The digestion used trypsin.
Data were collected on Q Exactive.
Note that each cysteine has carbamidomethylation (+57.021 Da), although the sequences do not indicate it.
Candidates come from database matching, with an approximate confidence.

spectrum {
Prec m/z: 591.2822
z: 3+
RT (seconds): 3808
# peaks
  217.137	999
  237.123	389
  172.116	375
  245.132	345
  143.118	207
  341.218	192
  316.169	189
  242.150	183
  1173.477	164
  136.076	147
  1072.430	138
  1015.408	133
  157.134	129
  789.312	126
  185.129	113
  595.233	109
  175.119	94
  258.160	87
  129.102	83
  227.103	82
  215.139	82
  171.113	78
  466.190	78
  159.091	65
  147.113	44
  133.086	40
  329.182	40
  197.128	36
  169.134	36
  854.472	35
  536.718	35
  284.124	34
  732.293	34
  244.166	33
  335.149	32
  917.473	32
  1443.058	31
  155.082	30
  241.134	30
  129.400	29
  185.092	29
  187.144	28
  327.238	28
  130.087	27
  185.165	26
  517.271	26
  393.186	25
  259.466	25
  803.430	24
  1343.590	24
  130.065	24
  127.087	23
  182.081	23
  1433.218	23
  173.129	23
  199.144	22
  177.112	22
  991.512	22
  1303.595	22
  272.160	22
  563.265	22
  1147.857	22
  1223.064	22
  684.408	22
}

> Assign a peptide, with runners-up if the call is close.
MIALGITGPEGHEMCR
P(correct): 99%

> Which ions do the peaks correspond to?
internal GP-28 127.09; internal LG-28 143.12; internal GP 155.08; internal IA-28 157.13; internal LG 171.11; y1 175.12; internal IA 185.13; internal IT-28 187.14; internal IT-18 197.13; internal IT 215.14; a2 217.14; internal PE 227.10; internal ALG 242.15; b2 245.13; internal GIT 272.16; internal GPE 284.12; b3 316.17; internal GITG 329.18; y2 335.15; y3 466.19; y9^2 536.72; y4 595.23; y5 732.29; y6 789.31; b9 854.47; y8 1015.41; y9 1072.43; y10 1173.48; y12 1343.59

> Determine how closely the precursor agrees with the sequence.
The error is +1.8 ppm relative to the theoretical m/z of 591.2811.

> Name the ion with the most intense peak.
At m/z 217.137: a2, corresponding to the first 2 residues (MI), charge 1+, minus CO.

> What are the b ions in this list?
b2, b3 and b9.

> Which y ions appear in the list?
y1, y2, y3, y4, y5, y6, y8, y9, y10 and y12.